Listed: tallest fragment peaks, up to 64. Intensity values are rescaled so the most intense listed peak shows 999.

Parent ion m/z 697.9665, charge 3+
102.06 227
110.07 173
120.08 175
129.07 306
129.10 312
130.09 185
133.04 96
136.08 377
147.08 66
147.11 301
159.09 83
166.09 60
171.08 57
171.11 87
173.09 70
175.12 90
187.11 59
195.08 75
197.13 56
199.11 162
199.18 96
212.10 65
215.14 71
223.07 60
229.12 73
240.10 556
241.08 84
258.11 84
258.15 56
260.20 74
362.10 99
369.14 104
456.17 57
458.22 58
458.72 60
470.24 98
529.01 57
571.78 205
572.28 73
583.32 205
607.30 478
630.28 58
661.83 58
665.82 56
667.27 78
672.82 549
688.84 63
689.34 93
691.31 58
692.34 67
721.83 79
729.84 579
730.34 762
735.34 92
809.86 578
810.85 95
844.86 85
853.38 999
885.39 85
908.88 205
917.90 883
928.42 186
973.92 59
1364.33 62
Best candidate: EQESC(cam)NMANIREYYER
Assignment confidence: very high
Alternatives: none close
Modified residues: carbamidomethylation on C5 | Calculated monoisotopic mass: 2090.8786 Da | Precursor mass error: -0.4 ppm | Intensity explained: 62% | Bond coverage: 10 of 15 | Protein match: U3 small nucleolar RNA-associated protein 6 homolog (UTP6, Q9NYH9) | Position in protein: 520-535 | Observed mass: 2090.878 Da | Order taken from the database: E1-Q2, N9-I10, R11-E12, Y13-E15
Fragment annotation:
102.06 227 a1
110.07 173 none
120.08 175 none
129.07 306 none
129.10 312 none
130.09 185 none
133.04 96 imm. C(cam)
136.08 377 imm. Y
147.08 66 none
147.11 301 none
159.09 83 none
166.09 60 none
171.08 57 none
171.11 87 none
173.09 70 none
175.12 90 y1
187.11 59 none
195.08 75 none
197.13 56 none
199.11 162 none
199.18 96 none
212.10 65 none
215.14 71 none
223.07 60 none
229.12 73 none
240.10 556 b2-H2O
241.08 84 b2-NH3
258.11 84 b2
258.15 56 none
260.20 74 none
362.10 99 none
369.14 104 b3-H2O
456.17 57 b4-H2O
458.22 58 y6++
458.72 60 y6++ isotope
470.24 98 none
529.01 57 none
571.78 205 y8++
572.28 73 none
583.32 205 none
607.30 478 y9++
630.28 58 y4
661.83 58 none
665.82 56 none
667.27 78 none
672.82 549 y10++
688.84 63 none
689.34 93 none
691.31 58 none
692.34 67 none
721.83 79 none
729.84 579 y11++
730.34 762 y11++ isotope
735.34 92 none
809.86 578 y12++
810.85 95 none
844.86 85 y13-NH3++
853.38 999 y13++
885.39 85 none
908.88 205 y14-H2O++
917.90 883 y14++
928.42 186 none
973.92 59 none
1364.33 62 none

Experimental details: The material is from Homo sapiens. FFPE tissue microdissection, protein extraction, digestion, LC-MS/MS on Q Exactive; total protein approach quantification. Proteolysis was carried out with trypsin. Fragmentation method: HCD.